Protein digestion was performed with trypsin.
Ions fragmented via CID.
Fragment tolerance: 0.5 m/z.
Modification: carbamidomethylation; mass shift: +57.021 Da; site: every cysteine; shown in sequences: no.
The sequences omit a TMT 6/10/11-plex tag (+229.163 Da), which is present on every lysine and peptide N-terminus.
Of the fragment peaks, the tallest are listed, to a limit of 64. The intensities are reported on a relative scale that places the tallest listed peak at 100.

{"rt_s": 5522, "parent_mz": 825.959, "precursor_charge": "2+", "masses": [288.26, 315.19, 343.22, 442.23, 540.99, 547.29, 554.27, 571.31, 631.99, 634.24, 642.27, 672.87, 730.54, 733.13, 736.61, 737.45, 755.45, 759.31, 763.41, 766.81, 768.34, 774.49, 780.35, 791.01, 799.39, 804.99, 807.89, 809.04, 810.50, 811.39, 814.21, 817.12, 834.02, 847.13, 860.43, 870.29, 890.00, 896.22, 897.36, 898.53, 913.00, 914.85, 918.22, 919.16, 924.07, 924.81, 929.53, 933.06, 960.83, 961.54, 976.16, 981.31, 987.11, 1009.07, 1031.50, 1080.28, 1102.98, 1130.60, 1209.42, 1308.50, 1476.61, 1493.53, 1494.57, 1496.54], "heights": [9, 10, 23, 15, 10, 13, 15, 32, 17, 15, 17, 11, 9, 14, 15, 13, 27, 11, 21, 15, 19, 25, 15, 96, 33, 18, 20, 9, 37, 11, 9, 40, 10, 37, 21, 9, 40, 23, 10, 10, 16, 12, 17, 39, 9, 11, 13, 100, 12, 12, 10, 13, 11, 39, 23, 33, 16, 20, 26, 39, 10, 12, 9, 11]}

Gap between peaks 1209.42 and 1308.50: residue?
Here the gap is 99.08, a match for valine (V) with its residue mass of 99.07.

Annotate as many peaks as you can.
733.13 = y6, 896.22 = y7 +Y, 1009.07 = y8 +L, 1080.28 = y9 +A, 540.99 = y9^2, 1209.42 = y10 +E, 1308.50 = y11 +V, 343.22 = b1 +L, 442.23 = b2 +V, 571.31 = b3 +E, 642.27 = b4 +A, 755.45 = b5 +L, 918.22 = b6 +Y, 1031.50 = b7 +L, 1130.60 = b8 +V, 1476.61 = b11 +CGE, 315.19 = a1, 817.12 = precursor-18^2, 897.36 = y7 13C

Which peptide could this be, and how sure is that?
* LVEALYLVCGER, probability 0.99

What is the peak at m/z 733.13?
That peak, m/z 733.13, is y6: the last 6 residues (LVCGER), charge 1+.

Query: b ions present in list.
b1, b2, b3, b4, b5, b6, b7, b8 and b11.

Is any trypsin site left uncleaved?
No.

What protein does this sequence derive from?
Insulin-1 (Ins1, P01325), residues 35 to 46 (not unique: other genes encoding it, 1).